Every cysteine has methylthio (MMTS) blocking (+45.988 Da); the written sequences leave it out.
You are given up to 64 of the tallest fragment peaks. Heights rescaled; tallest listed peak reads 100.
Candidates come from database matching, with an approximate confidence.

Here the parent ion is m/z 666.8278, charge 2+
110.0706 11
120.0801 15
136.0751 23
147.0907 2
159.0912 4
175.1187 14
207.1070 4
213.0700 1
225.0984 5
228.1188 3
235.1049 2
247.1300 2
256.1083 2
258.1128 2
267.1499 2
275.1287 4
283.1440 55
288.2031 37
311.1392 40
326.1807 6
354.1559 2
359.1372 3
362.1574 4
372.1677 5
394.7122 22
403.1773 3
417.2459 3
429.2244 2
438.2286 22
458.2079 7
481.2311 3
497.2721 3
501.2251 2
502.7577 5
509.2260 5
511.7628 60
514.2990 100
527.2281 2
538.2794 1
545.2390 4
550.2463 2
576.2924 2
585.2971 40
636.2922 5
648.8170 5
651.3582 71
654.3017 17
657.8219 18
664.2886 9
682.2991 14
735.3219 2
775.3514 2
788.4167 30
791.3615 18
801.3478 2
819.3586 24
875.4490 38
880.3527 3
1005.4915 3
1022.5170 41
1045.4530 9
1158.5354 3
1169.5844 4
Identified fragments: 175.1187 = y1 +R | 288.2031 = y2 +L | 417.2459 = y3 +E | 514.2990 = y4 +P | 651.3582 = y5 +H | 326.1807 = y5++ | 788.4167 = y6 +H | 394.7122 = y6++ | 875.4490 = y7 +S | 438.2286 = y7++ | 1022.5170 = y8 +F | 511.7628 = y8++ | 1169.5844 = y9 +F | 585.2971 = y9++ | 311.1392 = b2 +YF | 458.2079 = b3 +F | 545.2390 = b4 +S | 682.2991 = b5 +H | 819.3586 = b6 +H | 1045.4530 = b8 +PE | 1158.5354 = b9 +L | 497.2721 = y4-NH3 | 429.2244 = y7-H2O++ | 1005.4915 = y8-NH3 | 502.7577 = y8-H2O++ | 576.2924 = y9-H2O++ | 527.2281 = b4-H2O | 664.2886 = b5-H2O | 801.3478 = b6-H2O | 283.1440 = a2 | 654.3017 = a5 | 791.3615 = a6 | 657.8219 = parent-H2O++ | 225.0984 = internal-SH | 354.1559 = internal-FSH-H2O | 362.1574 = internal-SHH | 372.1677 = internal-FSH | 509.2260 = internal-FSHH | 110.0706 = imm. H | 120.0801 = imm. F | 136.0751 = imm. Y
Likeliest peptide: YFFSHHPELR
Confidence: almost certain, 99%
Precursor error: -0.0 ppm; Protein match: GLOBIN domain-containing protein (HPBE_LOCUS7986, A0A183FL83); Residues: 25-34; Measured neutral mass: 1331.641 Da; Residues the ladder does not order: none

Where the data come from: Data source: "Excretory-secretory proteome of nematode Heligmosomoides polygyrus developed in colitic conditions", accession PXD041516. Derived from Heligmosomoides polygyrus bakeri. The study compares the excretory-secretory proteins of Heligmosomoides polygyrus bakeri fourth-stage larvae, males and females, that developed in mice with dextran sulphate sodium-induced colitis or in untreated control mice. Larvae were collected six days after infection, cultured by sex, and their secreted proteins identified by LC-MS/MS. Recorded for this sample: material: excretory-secretory products; time: L4 stage (6 days post infection). Digested with trypsin. Data acquired on LTQ Orbitrap Elite.